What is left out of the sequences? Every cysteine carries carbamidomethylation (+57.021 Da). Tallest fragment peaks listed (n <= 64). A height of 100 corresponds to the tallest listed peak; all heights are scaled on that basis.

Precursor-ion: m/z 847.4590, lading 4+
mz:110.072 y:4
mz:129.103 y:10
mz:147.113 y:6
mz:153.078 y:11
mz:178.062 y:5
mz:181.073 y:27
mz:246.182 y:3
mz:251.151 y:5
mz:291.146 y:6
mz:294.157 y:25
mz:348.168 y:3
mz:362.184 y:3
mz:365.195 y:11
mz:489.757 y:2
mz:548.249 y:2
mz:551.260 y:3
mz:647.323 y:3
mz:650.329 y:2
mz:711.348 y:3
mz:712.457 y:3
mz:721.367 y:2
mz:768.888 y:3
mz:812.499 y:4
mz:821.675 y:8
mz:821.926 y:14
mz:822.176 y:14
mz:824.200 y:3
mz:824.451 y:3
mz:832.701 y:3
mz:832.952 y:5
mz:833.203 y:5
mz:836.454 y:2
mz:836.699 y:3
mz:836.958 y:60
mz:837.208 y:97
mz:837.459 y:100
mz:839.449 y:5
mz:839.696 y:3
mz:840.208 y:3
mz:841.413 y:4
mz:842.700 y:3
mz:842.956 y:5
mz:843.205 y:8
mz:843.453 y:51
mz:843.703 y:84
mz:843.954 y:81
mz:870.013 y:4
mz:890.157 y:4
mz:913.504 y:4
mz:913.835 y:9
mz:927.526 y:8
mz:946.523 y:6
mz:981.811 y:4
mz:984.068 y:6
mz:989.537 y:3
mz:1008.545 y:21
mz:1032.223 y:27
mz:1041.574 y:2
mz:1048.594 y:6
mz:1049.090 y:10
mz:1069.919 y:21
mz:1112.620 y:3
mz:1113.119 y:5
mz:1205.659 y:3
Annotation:
110.072	immonium H
129.103	y1-18
147.113	y1
246.182	y2
712.457	y12^2
812.499	y14^2
842.956	precursor-18^4
843.205	precursor-17^4
870.013	y15^2
913.504	y23^3
913.835	y23^3 isotope
927.526	y16^2
946.523	y24^3
984.068	y17^2
989.537	y25^3
1008.545	y26^3
1032.223	y27^3
1048.594	y18^2
1049.090	y18^2 isotope
1069.919	y28^3
1112.620	y19^2
1113.119	y19^2 isotope
1205.659	y20^2
Best match: (ac)-HLAGEVAKEWQELDDAEKVQREPLLTLVK
Confidence: 0.85
Other possibilities: HLAGEVAK(ac)EWQELDDAEKVQREPLLTLVK (confidence 0.15)
Formula: C151H244N40O48
Cleavages seen: 16 of 28
Protein's organism: Homo sapiens

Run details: Taxon: Homo sapiens. The sample: clinical group: histologically normal; time: fetal; material: ovary; extract: basic reversed-phase peptide fractionation; method: basic reversed-phase fractionation, LTQ Orbitrap Velos; fraction: 24. Proteins were cut into peptides with trypsin. Spectra were acquired by HCD fragmentation.